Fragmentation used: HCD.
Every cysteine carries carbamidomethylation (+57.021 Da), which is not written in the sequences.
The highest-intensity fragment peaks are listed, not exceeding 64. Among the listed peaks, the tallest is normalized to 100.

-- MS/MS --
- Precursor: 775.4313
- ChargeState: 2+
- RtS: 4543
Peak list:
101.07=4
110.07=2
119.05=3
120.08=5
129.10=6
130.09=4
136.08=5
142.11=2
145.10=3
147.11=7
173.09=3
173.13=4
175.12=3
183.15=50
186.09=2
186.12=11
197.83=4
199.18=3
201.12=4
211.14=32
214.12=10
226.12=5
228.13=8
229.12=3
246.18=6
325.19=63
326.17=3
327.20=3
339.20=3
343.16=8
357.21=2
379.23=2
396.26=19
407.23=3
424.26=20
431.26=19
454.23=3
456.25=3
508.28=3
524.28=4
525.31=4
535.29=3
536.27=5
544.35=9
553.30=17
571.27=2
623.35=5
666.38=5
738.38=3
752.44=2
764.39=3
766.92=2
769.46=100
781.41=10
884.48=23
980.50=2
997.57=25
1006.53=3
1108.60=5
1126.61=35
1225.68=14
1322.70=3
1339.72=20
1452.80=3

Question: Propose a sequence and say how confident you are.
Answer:
#1 PLNVEIDPQIGQVK - very strong, 99%

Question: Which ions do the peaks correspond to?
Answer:
101.07  immonium Q
129.10  y1-H2O
130.09  y1-NH3
147.11  y1
183.15  a2
186.09  int GQ
186.12  int NV-CO
201.12  int VE-CO
211.14  b2
214.12  int NV
226.12  int PQ
228.13  int LN
229.12  int VE
246.18  y2
325.19  b3
326.17  int IDP
327.20  int LNV
339.20  int PQI
343.16  int NVE
357.21  y3-NH3
396.26  a4
407.23  b4-NH3
424.26  b4
431.26  y4
454.23  int IDPQ
456.25  int LNVE
524.28  int PQIGQ
525.31  a5
535.29  b5-H2O
536.27  b5-NH3
544.35  y5
553.30  b5
623.35  int PQIGQV
666.38  b6
764.39  b7-NH3
766.92  precursor-NH3^2
769.46  y7
781.41  b7
884.48  y8
997.57  y9
1006.53  b9
1108.60  y10-H2O
1126.61  y10
1225.68  y11
1322.70  y12-NH3
1339.72  y12
1452.80  y13

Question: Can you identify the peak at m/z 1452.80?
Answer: For m/z 1452.80, the assignment is y13: the last 13 residues (LNVEIDPQIGQVK), charge 1+.

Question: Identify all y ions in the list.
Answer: y1, y2, y4, y5, y7, y8, y9, y10, y11, y12 and y13.

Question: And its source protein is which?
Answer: Keratin, type II cytoskeletal 2 oral (KRT76, Q01546), residues 167 to 180; it is shared, with other genes numbering 1.